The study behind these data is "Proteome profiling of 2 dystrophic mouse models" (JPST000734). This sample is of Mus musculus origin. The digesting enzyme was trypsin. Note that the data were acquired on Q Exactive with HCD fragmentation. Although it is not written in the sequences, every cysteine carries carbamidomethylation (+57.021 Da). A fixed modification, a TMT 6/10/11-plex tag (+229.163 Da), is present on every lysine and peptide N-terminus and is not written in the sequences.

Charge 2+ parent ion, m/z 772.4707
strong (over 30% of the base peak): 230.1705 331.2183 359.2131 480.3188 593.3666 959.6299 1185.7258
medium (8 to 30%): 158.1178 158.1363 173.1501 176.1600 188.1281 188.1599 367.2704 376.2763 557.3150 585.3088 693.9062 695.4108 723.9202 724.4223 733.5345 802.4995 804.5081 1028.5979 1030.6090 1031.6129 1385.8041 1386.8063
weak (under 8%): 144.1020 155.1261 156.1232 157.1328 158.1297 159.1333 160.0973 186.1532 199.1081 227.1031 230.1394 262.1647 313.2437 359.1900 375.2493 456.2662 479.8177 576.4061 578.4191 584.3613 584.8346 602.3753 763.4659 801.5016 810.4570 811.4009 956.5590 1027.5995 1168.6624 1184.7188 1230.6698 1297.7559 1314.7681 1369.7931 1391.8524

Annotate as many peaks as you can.
* 376.2763 = y1 +K
* 733.5345 = y2 +K
* 959.6299 = y4 +PE
* 480.3188 = y4 2+
* 1185.7258 = y6 +PE
* 593.3666 = y6 2+
* 359.2131 = b1 +E
* 456.2662 = b2 +P
* 585.3088 = b3 +E
* 811.4009 = b5 +PE
* 1168.6624 = b6 +K
* 584.8346 = b6 2+
* 584.3613 = y6-H2O 2+
* 331.2183 = a1
* 557.3150 = a3
* 763.4659 = precursor-H2O 2+
* 199.1081 = int. PE-CO
* 227.1031 = int. PE
* 810.4570 = int. PEPEK
* 230.1705 = whole tag

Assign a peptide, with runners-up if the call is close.
EPEPEKK
ID confidence: 90%

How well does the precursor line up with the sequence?
m/z calculated: 772.4686. Resulting error: +2.8 ppm.